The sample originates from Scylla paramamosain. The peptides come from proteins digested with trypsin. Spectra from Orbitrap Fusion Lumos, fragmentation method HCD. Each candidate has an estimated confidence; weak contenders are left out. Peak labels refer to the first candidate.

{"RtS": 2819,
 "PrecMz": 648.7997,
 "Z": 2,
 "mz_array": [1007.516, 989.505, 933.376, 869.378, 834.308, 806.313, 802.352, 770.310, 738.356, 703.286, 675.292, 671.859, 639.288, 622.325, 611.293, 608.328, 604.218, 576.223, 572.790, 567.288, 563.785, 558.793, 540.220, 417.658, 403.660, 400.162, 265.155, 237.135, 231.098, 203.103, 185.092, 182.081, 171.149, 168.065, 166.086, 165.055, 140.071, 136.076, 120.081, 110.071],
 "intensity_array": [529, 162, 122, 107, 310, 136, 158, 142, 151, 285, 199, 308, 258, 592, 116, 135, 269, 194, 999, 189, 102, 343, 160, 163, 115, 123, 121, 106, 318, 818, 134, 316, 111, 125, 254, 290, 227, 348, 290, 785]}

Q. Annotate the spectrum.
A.
166.086  y1
265.155  y2
231.098  b2
834.308  b7
417.658  b7 2+
933.376  b8
770.310  b7-CH4SO
869.378  b8-CH4SO
203.103  a2
806.313  a7
400.162  int(DFH)
110.071  Imm-H
120.081  Imm-F

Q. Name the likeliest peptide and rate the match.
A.
  TEGM[Oxidation]DFHVVVF	99%

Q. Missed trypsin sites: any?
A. No site was missed.